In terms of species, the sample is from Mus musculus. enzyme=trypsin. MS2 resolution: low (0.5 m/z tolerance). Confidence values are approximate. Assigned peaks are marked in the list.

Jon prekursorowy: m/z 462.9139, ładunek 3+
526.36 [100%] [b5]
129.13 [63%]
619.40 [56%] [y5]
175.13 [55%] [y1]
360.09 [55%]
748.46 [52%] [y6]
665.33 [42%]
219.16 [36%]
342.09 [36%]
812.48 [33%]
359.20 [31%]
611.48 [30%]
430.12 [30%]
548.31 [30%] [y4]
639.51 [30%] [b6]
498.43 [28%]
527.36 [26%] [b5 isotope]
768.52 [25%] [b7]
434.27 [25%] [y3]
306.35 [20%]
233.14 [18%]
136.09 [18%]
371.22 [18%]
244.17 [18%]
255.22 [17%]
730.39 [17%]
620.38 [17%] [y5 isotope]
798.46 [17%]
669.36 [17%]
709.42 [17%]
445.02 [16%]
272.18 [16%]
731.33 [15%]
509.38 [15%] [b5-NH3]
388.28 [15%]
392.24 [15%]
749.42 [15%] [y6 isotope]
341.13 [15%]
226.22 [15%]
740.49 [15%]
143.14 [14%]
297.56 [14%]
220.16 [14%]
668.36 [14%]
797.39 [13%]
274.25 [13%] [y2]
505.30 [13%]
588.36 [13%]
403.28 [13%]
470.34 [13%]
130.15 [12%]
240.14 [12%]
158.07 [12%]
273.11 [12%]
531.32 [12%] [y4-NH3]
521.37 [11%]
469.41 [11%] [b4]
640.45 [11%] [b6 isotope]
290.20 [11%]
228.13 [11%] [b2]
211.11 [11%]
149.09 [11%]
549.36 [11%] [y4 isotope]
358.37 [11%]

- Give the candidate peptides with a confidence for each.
  ARLQGLEANC(+57.02)VR
Confidence in the match: 0.99
Other candidates: n/a

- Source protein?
  Pre-B-cell leukemia transcription factor-interacting protein 1 (Pbxip1, Q3TVI8), residues 336 to 347.

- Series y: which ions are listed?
  y1, y2, y3, y4, y5 and y6.

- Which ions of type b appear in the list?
  b2, b4, b5, b6 and b7.

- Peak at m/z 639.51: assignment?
  Ion: b6. m/z: 639.51. Corresponds to the first 6 residues (ARLQGL), charge 1+.